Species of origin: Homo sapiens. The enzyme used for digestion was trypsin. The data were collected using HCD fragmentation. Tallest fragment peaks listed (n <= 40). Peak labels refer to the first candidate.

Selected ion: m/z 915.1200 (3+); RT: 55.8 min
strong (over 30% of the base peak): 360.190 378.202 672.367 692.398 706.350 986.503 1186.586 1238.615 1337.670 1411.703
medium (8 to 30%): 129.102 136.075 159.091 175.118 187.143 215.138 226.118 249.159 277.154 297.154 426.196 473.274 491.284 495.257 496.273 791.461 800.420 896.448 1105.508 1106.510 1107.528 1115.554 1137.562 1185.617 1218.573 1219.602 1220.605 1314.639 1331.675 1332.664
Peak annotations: 175.118 (y1 +R) | 672.367 (y6) | 800.420 (y7 +Q) | 986.503 (y8 +W) | 1115.554 (y9 +E) | 1186.586 (y10 +A) | 1314.639 (y11 +Q) | 1411.703 (y12 +P) | 706.350 (y12^2) | 1105.508 (b9) | 1218.573 (b10 +I) | 1331.675 (b11 +L) | 297.154 (PQA internal) | 426.196 (PQAE internal) | 159.091 (immonium W) | 1106.510 (b9 13C)
Proposed peptide: EKFGDQDVWILPQAEWQPGETLR with an M+1 precursor
Assignment confidence: very likely, 90%
Could also be: none in contention
PTMs: none
Chemical formula: C125H184N32O38
Monoisotopic mass: 2741.3449 Da
Bond coverage: 10 of 22
Protein match: Large ribosomal subunit protein mL46 (MRPL46, Q9H2W6)
Residues: 163-185
Protein's organism: Homo sapiens
Neutral mass: 2742.338 Da (M+1 peak)
Order not fixed by the main ion series: E1-W9, P18-L22